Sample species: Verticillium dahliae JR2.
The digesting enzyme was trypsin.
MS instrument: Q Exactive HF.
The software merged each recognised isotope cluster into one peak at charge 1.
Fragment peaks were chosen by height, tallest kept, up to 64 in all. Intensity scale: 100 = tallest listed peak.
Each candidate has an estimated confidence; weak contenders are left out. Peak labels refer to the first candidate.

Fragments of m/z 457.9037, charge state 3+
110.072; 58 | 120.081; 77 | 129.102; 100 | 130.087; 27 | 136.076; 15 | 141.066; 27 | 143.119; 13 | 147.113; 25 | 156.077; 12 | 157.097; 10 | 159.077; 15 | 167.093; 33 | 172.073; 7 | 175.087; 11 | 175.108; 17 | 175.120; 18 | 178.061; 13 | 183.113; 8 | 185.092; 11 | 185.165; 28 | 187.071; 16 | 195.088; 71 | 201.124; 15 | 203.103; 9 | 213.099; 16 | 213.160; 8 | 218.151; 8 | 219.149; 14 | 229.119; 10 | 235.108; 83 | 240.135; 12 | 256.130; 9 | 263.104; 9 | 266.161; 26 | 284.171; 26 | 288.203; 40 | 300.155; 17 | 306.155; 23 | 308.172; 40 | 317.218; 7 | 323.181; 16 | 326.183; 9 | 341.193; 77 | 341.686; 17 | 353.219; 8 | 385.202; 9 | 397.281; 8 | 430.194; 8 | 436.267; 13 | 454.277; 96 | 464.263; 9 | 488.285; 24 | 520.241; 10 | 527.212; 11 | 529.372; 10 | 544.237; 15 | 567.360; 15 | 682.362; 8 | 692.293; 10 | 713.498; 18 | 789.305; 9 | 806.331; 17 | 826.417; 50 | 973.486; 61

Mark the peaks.
110.072 [H immonium] | 120.081 [F immonium] | 159.077 [a2] | 175.120 [y1] | 187.071 [b2] | 288.203 [y2] | 300.155 [b3] | 341.686 [y5++] | 385.202 [y6++] | 488.285 [y4] | 682.362 [y5] | 826.417 [y7] | 973.486 [y8]

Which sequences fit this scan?
ADLVFGSH[Carbamidomethyl]AELR
Confidence: strong

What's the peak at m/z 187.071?
Peak m/z 187.071 -> b2: the first 2 residues (AD), charge 1+.